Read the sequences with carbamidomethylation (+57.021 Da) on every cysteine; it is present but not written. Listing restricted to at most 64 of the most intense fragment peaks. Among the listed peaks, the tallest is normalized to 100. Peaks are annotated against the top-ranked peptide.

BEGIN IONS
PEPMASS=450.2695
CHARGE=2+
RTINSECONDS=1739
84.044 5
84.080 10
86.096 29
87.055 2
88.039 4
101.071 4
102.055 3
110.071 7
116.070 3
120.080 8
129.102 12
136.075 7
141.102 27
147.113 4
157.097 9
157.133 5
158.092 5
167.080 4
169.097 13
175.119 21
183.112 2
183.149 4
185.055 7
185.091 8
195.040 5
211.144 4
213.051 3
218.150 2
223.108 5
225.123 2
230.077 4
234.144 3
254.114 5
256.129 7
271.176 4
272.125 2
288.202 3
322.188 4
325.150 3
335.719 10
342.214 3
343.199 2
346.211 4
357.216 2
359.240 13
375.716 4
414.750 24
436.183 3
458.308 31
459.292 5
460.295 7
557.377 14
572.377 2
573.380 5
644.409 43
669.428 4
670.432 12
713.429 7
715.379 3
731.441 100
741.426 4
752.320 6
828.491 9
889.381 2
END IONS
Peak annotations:
175.119	y1 +R
288.202	y2 +I
359.240	y3 +A
458.308	y4 +V
557.377	y5 +V
644.409	y6 +S
731.441	y7 +S
828.491	y8 +P
414.750	y8++
169.097	b2 +AP
256.129	b3 +S
158.092	y1-NH3
271.176	y2-NH3
342.214	y3-NH3
713.429	y7-H2O
357.216	y7-H2O++
325.150	b4-H2O
141.102	a2
157.097	int(PS-CO)
167.080	int(PS-H2O)
185.091	int(PS)
254.114	int(PSS-H2O)
272.125	int(PSS)
86.096	immonium L/I
ID: APSSVVAIR
Chance of being right: 0.99
Explained intensity: 67%
Bond coverage: 8 of 8
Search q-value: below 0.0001
Protein's organism: Toxoplasma gondii
Measured neutral mass: 898.524 Da
Probably mixed in: DNPLIQAK, 2+, precursor 449.75. Ions: y1 147.113, y2 218.150, b2 230.077, y3 346.211, y4 459.292, y5 572.377, y6 669.428

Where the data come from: The biological source of the sample is Toxoplasma gondii ME49. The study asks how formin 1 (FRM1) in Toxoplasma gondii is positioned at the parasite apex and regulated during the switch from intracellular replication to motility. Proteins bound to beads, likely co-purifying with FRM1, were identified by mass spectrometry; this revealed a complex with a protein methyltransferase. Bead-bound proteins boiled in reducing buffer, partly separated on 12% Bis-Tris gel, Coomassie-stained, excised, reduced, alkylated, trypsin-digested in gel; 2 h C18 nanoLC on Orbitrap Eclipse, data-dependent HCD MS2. Sample conditions: strain: ME49; extract: in-gel tryptic digest. For digestion, trypsin was used. Source instrument: Orbitrap Eclipse.